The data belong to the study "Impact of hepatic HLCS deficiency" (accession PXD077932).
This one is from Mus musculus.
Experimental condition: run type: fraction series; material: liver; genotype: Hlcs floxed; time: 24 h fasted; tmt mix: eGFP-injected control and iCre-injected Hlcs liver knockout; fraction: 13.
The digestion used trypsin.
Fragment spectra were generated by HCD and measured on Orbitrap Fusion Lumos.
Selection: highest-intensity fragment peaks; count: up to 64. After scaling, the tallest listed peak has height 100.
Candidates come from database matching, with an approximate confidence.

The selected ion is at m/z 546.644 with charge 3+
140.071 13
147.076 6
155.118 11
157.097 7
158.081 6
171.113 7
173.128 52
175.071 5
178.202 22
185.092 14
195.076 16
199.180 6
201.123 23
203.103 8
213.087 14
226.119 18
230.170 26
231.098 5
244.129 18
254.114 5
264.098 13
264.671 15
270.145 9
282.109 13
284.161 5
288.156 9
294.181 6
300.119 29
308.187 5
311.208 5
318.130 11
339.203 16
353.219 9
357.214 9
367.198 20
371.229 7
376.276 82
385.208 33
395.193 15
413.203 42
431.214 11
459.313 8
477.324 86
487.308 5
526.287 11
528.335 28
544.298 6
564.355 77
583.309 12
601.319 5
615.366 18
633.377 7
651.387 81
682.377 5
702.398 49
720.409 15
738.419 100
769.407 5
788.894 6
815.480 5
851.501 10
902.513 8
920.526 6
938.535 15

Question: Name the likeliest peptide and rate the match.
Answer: ETSIIGVSLSSSTK(+229.16) (prob. 99%)

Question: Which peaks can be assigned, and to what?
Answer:
376.276	y1
477.324	y2
564.355	y3
651.387	y4
738.419	y5
851.501	y6
938.535	y7
231.098	b2
318.130	b3
431.214	b4
544.298	b5
601.319	b6
459.313	y2-H2O
633.377	y4-H2O
720.409	y5-H2O
920.526	y7-H2O
213.087	b2-H2O
300.119	b3-H2O
413.203	b4-H2O
526.287	b5-H2O
583.309	b6-H2O
682.377	b7-H2O
769.407	b8-H2O
203.103	a2
147.076	int. SS-CO
157.097	int. GV
171.113	int. IG
173.128	int. SI-CO
175.071	int. SS
201.123	int. SI
226.119	int. GVS-H2O
244.129	int. GVS
270.145	int. SLS-H2O
288.156	int. SLS
357.214	int. IGVS
371.229	int. SIIG
230.170	intact tag

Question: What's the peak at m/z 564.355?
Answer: At m/z 564.355: y3, corresponding to the last 3 residues (STK), charge 1+.

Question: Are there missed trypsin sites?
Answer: The peptide contains none.